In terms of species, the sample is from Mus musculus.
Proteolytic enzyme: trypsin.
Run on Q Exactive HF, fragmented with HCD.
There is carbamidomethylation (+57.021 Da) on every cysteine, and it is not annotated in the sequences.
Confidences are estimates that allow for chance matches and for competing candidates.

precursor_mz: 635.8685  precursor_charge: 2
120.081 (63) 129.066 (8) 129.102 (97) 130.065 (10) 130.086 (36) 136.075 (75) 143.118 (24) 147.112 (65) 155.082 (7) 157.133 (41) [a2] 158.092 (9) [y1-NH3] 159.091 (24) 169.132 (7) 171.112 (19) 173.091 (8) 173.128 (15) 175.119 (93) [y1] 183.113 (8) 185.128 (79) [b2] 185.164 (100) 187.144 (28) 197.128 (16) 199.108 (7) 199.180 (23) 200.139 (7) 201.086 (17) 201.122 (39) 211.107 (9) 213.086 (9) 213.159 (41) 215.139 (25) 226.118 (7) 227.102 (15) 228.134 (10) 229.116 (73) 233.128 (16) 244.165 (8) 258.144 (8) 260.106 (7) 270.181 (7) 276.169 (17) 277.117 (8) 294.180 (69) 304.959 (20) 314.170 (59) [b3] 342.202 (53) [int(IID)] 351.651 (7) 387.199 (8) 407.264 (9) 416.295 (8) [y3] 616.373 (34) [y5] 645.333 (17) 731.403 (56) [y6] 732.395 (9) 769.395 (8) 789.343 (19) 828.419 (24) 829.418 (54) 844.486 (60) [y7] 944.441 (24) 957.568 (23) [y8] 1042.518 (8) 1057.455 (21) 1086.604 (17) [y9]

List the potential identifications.
  LAEIIDAELKR (confidence 99%)

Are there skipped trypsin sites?
1, located after K10.